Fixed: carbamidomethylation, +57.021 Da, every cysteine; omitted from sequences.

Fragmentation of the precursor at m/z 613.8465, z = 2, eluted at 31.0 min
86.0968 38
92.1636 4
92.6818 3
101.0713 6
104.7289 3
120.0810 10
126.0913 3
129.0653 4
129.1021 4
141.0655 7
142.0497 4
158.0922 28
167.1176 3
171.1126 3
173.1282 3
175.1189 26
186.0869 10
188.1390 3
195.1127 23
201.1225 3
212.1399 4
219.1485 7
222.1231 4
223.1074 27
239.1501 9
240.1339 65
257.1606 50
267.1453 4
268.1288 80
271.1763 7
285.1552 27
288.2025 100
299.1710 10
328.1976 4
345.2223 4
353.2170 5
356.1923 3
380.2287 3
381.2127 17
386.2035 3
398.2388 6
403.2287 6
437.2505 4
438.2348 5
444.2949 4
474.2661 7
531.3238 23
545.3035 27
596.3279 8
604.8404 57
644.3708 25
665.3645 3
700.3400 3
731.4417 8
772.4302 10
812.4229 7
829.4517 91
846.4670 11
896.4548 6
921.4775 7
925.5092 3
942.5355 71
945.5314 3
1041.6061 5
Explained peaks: no assignments
Sequence: no peptide assigned
Neutral mass: 1225.678 Da

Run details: Recorded for this sample: method: data-dependent acquisition. Proteins were cut into peptides with trypsin. The method of fragmentation was HCD.